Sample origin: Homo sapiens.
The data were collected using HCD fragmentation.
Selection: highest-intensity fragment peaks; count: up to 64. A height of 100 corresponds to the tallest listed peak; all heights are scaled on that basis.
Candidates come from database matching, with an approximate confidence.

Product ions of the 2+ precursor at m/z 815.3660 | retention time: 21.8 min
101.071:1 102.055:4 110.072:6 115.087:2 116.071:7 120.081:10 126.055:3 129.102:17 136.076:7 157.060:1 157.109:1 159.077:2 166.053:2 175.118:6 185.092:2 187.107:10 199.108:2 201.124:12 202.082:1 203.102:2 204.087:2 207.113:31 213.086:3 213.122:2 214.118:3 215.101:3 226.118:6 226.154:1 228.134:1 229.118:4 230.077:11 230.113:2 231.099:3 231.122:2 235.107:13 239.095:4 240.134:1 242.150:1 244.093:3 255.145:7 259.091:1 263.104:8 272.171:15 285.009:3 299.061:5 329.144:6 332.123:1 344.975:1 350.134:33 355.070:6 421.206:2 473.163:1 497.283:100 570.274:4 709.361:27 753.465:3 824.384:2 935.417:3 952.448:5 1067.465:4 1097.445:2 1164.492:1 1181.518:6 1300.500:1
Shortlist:
1. SFDVNDQDPDPQPR (firm, 99%)
Elemental formula: C68H100N20O27
Precursor mass error: +6.6 ppm
Matched intensity: 74%
Bonds covered: 10 of 13
Neutral mass: 1628.717 Da
Interpreted peaks:
101.071 1 Q immonium
102.055 4 n/a
110.072 6 n/a
115.087 2 n/a
116.071 7 n/a
120.081 10 F immonium
126.055 3 n/a
129.102 17 n/a
136.076 7 n/a
157.060 1 n/a
157.109 1 y1-H2O
159.077 2 n/a
166.053 2 n/a
175.118 6 y1
185.092 2 int. DP-CO
187.107 10 int. DV-CO
199.108 2 n/a
201.124 12 n/a
202.082 1 int. ND-CO
203.102 2 n/a
204.087 2 n/a
207.113 31 a2
213.086 3 int. DP
213.122 2 n/a
214.118 3 int. VN
215.101 3 int. DV
226.118 6 int. PQ
226.154 1 n/a
228.134 1 n/a
229.118 4 n/a
230.077 11 int. ND
230.113 2 n/a
231.099 3 n/a
231.122 2 n/a
235.107 13 b2
239.095 4 n/a
240.134 1 n/a
242.150 1 n/a
244.093 3 int. DQ
255.145 7 y2-NH3
259.091 1 n/a
263.104 8 int. FD
272.171 15 y2
285.009 3 n/a
299.061 5 n/a
329.144 6 int. DVN
332.123 1 b3-H2O
344.975 1 n/a
350.134 33 b3
355.070 6 n/a
421.206 2 n/a
473.163 1 int. NDQD
497.283 100 y4
570.274 4 n/a
709.361 27 y6
753.465 3 n/a
824.384 2 y7
935.417 3 y8-NH3
952.448 5 y8
1067.465 4 y9
1097.445 2 n/a
1164.492 1 y10-NH3
1181.518 6 y10
1300.500 1 n/a